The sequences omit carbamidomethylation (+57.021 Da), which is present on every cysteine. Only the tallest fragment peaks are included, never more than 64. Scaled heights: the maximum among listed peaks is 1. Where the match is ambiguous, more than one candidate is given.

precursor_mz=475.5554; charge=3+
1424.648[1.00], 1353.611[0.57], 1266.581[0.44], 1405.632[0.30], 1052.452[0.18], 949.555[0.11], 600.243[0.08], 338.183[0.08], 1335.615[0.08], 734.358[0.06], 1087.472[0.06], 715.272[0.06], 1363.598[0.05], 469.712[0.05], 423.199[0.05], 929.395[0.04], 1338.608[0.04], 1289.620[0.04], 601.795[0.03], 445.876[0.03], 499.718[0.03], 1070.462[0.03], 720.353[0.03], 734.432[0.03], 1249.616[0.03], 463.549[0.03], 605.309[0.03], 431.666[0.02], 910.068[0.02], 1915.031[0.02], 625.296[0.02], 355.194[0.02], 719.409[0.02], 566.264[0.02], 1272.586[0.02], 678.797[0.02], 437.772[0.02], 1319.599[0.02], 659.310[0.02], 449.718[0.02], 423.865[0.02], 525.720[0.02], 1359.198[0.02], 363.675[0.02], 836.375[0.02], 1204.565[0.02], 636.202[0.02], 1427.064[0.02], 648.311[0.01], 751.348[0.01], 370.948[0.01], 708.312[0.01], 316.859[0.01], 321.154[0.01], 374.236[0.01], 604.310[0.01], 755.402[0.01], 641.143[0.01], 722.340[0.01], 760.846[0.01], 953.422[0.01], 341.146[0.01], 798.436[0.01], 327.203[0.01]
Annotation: precursor 1424.648, y10 1353.611, y9 1266.581, y8 1052.452, y4 600.243, y2 338.183, y10-18 1335.615, b9 1087.472, y10-64 1289.620, b3-18 355.194, b6^2 363.675, y6 836.375, y2-17 321.154
Possible sequences:
* ASK(hib)DTHVM(ox)DYR [0.90]
Molecular formula: C59H93N17O22S
Theoretical neutral mass: 1423.6402 Da
Precursor mass error: +2.9 ppm
Intensity explained: 62%
Bond coverage: 7 of 10
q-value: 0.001
Observed mass: 1423.644 Da

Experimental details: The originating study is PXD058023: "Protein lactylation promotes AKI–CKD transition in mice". Sample from Mus musculus. Experimental condition: material: kidney. Protease for the digest: trypsin. The instrument in this experiment was timsTOF Pro. Charge deconvolution was applied to those fragments whose charge was readable.